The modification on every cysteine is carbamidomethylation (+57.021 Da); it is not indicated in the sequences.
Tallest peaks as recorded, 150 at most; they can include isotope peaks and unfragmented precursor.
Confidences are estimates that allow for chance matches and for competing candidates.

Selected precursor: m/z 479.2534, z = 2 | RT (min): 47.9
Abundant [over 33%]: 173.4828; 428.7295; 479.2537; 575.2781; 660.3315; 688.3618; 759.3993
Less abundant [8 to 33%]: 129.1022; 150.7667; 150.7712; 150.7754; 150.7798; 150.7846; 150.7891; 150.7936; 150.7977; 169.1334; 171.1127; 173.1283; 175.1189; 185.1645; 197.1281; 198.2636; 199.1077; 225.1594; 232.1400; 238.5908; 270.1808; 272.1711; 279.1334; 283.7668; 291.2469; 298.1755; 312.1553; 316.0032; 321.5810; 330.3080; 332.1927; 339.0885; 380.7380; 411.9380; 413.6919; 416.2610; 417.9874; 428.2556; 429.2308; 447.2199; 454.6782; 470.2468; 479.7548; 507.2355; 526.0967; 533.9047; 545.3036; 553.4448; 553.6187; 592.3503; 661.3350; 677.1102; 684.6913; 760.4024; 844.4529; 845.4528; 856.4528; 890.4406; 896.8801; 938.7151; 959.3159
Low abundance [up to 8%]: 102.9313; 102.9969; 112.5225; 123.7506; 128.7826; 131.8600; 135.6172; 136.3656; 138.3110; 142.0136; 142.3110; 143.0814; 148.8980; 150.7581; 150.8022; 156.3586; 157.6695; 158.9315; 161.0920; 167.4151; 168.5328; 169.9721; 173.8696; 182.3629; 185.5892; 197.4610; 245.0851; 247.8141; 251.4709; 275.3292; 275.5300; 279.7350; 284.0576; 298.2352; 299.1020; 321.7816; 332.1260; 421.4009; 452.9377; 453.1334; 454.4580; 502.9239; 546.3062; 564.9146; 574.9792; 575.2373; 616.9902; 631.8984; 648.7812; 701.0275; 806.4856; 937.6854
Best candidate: TPVDEALGR
Chance of being right: 99%
Mods: none
Calculated mass: 956.4927 Da
Precursor error: -0.5 ppm
Bond coverage: 7 of 8
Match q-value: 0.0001
Protein: Uncharacterized protein (CHLRE_12g484500v5, A0A2K3D1P6)
Observed mass: 956.492 Da
Stretches of unproven order: A6-L7
Fragment matches:
171.11,a2
175.12,y1
199.11,b2
232.14,y2
270.18,a3
298.18,b3
312.16,PVD internal
416.26,y4
428.73,y8++
429.23,y8++ isotope
470.25,parent-H2O++
479.25,parent++
479.75,parent++ isotope
545.30,y5
546.31,y5 isotope
660.33,y6
661.34,y6 isotope
759.40,y7
760.40,y7 isotope
856.45,y8

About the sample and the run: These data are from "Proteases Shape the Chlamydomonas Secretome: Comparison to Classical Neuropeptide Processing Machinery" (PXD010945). Sample origin: Chlamydomonas reinhardtii. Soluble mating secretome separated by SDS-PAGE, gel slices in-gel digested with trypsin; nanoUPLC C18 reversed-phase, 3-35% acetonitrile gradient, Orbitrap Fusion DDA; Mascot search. Recorded for this sample: material: soluble secretome of mating gametes; extract: SDS-PAGE gel slice, tryptic digest. The peptides come from proteins digested with trypsin. Spectra from Orbitrap Fusion, fragmentation method HCD.